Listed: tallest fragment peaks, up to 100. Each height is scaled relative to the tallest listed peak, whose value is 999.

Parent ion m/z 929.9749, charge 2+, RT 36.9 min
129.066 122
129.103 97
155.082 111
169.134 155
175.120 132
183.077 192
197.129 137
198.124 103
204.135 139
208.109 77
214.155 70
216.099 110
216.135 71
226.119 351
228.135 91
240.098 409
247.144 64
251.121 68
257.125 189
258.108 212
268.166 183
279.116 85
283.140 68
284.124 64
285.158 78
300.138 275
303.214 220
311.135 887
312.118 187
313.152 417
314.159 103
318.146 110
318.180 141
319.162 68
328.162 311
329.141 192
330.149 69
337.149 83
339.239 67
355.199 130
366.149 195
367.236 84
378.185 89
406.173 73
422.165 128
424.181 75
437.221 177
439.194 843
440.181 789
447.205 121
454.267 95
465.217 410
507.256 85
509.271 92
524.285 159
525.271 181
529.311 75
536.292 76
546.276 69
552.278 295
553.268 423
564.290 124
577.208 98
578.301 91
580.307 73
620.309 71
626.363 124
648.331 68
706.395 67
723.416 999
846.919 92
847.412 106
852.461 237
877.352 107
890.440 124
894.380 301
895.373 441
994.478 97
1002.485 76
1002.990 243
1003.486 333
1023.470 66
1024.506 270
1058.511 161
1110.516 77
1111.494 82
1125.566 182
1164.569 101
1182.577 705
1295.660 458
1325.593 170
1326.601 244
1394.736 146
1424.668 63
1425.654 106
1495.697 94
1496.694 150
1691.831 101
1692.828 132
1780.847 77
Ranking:
- VSMFVLGTGDEPPPEKR (very high, 99%)
Chemical formula: C82H131N21O26S; Calculated monoisotopic mass: 1857.9295 Da; Precursor mass error: +3.1 ppm; Intensity explained: 31%; Backbone bonds with an ion: 12 of 16; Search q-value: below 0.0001; Protein: Myoferlin (Myof, Q69ZN7); Protein's organism: Mus musculus; Measured neutral mass: 1857.935 Da
Fragment annotation: [(175.120, "y1+"), (216.099, "int. GTG"), (300.138, "b3-H2O+"), (303.214, "y2+"), (318.146, "b3+"), (355.199, "int. PEK"), (366.149, "int. SMF"), (378.185, "int. MFV"), (437.221, "a4+"), (447.205, "b4-H2O+"), (465.217, "b4+"), (529.311, "y4+"), (536.292, "a5+"), (546.276, "b5-H2O+"), (564.290, "b5+"), (626.363, "y5+"), (648.331, "y12++"), (706.395, "y6-NH3+"), (723.416, "y6+"), (852.461, "y7+"), (1024.506, "y9+"), (1125.566, "y10+"), (1164.569, "y11-H2O+"), (1182.577, "y11+"), (1295.660, "y12+"), (1394.736, "y13+")]

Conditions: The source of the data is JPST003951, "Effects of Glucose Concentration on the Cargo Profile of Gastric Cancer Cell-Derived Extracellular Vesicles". Species sampled: Mus musculus. EVs isolated from conditioned media of GAN-KP cells; proteins analysed by LC-MS/MS on a Q Exactive and searched against SwissProt Mus musculus. Sample conditions: strain: GAN-KP gastric cancer cells; material: extracellular vesicles from conditioned medium. The digest was prepared with trypsin. What were the spectra measured on? Q Exactive.